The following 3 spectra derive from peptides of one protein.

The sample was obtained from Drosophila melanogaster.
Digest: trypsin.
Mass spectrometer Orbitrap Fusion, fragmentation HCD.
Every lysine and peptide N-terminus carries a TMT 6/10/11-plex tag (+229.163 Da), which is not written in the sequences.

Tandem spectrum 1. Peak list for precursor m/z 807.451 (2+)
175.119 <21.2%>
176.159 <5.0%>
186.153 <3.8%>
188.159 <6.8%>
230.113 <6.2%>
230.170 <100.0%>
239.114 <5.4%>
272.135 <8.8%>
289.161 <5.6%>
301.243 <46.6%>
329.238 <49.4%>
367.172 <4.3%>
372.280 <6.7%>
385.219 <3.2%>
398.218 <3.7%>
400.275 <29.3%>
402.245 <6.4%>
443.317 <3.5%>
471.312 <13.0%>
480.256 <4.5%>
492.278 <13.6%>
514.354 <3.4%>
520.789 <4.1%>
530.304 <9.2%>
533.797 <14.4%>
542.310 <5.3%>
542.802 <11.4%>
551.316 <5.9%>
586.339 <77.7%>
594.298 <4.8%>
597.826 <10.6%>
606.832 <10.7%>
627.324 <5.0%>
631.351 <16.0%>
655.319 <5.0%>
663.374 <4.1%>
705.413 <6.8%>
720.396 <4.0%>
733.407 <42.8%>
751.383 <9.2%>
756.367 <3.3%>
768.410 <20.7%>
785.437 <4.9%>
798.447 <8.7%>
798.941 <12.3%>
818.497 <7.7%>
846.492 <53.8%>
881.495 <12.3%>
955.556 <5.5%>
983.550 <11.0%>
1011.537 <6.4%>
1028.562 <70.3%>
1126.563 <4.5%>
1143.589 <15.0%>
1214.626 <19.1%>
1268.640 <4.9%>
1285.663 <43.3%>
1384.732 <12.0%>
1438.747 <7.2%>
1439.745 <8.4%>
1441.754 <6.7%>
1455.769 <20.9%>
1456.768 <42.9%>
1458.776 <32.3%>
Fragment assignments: {"y1+": 175.119, "TQ internal": 230.113, "tag ion": 230.170, "HT internal": 239.114, "y2-NH3+": 272.135, "y2+": 289.161, "a1+": 301.243, "b1+": 329.238, "HTQ internal": 367.172, "a2+": 372.280, "y3-NH3+": 385.219, "FLH internal": 398.218, "b2+": 400.275, "y3+": 402.245, "a3+": 443.317, "b3+": 471.312, "LHTQ internal": 480.256, "b7++": 492.278, "y4+": 530.304, "b8-H2O++": 533.797, "b8++": 542.802, "b4+": 586.339, "b9-H2O++": 597.826, "b9++": 606.832, "y5+": 631.351, "b10++": 663.374, "a5+": 705.413, "b11++": 720.396, "b5+": 733.407, "y6-NH3+": 751.383, "y6+": 768.410, "precursor-H2O++": 798.447, "precursor-NH3++": 798.941, "a6+": 818.497, "b6+": 846.492, "y7+": 881.495, "a7+": 955.556, "b7+": 983.550, "y8-NH3+": 1011.537, "y8+": 1028.562, "y9-NH3+": 1126.563, "y9+": 1143.589, "y10+": 1214.626, "y11-NH3+": 1268.640, "y11+": 1285.663}
Proposed peptide: VAADFLHTQLNR
Estimated confidence: very strong

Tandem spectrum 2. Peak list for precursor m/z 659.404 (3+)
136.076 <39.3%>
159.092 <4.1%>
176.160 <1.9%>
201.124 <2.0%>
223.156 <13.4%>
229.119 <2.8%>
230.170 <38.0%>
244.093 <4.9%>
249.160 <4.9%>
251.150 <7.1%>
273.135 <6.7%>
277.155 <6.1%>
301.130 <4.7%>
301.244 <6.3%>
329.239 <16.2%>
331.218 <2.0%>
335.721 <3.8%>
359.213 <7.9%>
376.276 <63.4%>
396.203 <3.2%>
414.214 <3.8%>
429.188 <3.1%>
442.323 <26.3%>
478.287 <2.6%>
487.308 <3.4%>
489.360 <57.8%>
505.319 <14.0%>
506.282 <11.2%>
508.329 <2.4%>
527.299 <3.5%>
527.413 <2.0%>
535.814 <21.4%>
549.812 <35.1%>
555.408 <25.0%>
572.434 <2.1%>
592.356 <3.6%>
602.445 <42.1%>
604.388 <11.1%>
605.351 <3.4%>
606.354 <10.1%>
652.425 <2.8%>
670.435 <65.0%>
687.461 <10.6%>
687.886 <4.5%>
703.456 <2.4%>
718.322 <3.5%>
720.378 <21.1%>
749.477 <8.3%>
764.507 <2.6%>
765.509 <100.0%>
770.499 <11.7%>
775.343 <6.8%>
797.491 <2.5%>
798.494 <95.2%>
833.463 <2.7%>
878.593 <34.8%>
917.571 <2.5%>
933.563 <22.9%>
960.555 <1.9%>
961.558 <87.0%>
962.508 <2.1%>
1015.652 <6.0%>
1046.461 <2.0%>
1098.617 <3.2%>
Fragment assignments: {"immonium Y": 136.076, "ID-CO internal": 201.124, "HI-CO internal": 223.156, "ID internal": 229.119, "tag ion": 230.170, "DQ internal": 244.093, "IY-CO internal": 249.160, "HI internal": 251.150, "YH-CO internal": 273.135, "IY internal": 277.155, "YH internal": 301.130, "a1+": 301.244, "b1+": 329.239, "y1+": 376.276, "YHI internal": 414.214, "QYH internal": 429.188, "b2+": 442.323, "y2+": 489.360, "y6++": 508.329, "HIYL internal": 527.299, "a3+": 527.413, "b7++": 549.812, "b3+": 555.408, "y3+": 602.445, "b8++": 606.354, "b4-H2O+": 652.425, "b4+": 670.435, "b9++": 687.886, "y4+": 765.509, "a5+": 770.499, "b5+": 798.494, "y5+": 878.593, "a6+": 933.563, "b6+": 961.558, "y6+": 1015.652, "b7+": 1098.617}
Proposed peptide: VLIDQYHIYLLK
Estimated confidence: very strong

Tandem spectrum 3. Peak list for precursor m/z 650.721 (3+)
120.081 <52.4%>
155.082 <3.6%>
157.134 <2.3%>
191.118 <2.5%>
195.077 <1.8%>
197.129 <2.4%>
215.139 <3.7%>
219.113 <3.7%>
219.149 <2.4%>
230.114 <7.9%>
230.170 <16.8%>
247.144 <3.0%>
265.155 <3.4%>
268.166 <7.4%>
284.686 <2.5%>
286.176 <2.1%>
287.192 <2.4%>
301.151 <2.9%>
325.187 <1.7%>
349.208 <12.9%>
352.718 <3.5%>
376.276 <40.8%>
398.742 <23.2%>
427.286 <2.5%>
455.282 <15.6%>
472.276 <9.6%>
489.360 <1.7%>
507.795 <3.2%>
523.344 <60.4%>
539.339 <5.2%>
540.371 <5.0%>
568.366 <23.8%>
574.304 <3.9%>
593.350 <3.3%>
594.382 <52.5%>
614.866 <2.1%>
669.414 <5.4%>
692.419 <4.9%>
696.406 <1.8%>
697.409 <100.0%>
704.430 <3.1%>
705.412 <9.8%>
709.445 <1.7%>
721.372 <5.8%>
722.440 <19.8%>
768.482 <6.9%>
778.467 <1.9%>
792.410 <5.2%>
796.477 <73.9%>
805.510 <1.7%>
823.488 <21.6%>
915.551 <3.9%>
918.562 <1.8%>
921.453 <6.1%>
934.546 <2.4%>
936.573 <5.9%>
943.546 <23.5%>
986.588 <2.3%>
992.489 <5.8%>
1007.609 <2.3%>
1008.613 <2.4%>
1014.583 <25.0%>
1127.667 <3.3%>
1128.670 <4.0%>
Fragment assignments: {"immonium F": 120.081, "FA-CO internal": 191.118, "LT-H2O internal": 197.129, "LT internal": 215.139, "FA internal": 219.113, "VF-CO internal": 219.149, "TQ internal": 230.114, "tag ion": 230.170, "VF internal": 247.144, "ALT-H2O internal": 268.166, "ALT internal": 286.176, "b1+": 287.192, "TQA internal": 301.151, "y1+": 376.276, "a3+": 427.286, "b3+": 455.282, "y2+": 523.344, "a4+": 540.371, "b4+": 568.366, "y3+": 594.382, "a5+": 669.414, "b5+": 697.409, "y4-H2O+": 704.430, "y4-NH3+": 705.412, "y4+": 722.440, "a6+": 768.482, "b6-H2O+": 778.467, "b6+": 796.477, "y5+": 823.488, "a7+": 915.551, "y6-H2O+": 918.562, "y6+": 936.573, "b7+": 943.546, "a8+": 986.588, "y7+": 1007.609, "y7+ iso1": 1008.613, "b8+": 1014.583, "b9+": 1127.667, "b9+ iso1": 1128.670}
Proposed peptide: GPAIEVFALTQAFK
Estimated confidence: very strong

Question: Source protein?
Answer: Aspartate aminotransferase, cytoplasmic (Got1, Q8IHB4).

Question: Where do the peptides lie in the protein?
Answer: GPAIEVFALTQAFK (42-55), VAADFLHTQLNR (144-155), VLIDQYHIYLLK (397-408).

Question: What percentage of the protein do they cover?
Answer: 38 of 448 residues; coverage 8%.